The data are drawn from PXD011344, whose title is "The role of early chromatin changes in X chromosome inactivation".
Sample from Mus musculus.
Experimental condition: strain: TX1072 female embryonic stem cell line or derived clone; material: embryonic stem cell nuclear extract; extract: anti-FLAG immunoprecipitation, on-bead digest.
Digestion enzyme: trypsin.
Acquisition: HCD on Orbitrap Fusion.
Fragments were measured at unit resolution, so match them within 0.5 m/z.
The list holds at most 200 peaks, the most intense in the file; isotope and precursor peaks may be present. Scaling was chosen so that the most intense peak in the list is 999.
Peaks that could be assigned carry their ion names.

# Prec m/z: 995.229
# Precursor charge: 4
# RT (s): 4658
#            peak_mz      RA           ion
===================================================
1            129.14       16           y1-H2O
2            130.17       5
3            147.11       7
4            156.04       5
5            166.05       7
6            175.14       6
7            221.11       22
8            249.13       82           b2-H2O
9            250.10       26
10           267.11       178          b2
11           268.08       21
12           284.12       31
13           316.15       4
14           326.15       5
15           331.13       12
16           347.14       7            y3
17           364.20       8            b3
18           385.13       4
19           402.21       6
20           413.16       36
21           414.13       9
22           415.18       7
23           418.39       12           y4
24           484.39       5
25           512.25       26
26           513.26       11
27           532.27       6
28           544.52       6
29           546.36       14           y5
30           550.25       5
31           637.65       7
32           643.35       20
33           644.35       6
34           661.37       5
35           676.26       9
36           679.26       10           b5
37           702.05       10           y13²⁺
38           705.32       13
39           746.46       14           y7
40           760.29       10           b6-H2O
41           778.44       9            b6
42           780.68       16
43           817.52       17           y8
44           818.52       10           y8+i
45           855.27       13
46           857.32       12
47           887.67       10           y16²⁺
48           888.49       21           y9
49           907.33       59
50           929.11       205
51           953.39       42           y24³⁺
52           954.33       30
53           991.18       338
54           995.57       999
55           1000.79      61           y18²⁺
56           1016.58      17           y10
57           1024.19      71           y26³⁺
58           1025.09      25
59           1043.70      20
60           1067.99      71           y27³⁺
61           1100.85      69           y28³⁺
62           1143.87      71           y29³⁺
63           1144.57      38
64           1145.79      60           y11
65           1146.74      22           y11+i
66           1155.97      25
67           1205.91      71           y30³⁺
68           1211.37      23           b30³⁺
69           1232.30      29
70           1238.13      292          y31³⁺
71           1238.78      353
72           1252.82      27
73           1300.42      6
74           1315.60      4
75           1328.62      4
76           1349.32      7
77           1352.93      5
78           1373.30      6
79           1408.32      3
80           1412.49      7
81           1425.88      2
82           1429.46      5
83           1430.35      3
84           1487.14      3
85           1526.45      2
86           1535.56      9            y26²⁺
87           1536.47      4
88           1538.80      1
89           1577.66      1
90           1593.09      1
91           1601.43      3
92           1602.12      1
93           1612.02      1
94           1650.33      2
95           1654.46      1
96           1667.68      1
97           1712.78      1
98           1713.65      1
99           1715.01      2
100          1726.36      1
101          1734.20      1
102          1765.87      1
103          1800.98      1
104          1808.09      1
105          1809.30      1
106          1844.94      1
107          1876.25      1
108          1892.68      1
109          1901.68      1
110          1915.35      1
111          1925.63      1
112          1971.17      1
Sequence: EHPWEVMPDLYFYRDPEEIEKEEQAAAEKAVTK
P(correct): 99%
Modifications: none | Elemental formula: C179H265N43O58S | Intensity explained: 33% | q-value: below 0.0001 | Species: Mus musculus | Neutral mass: 3976.887 Da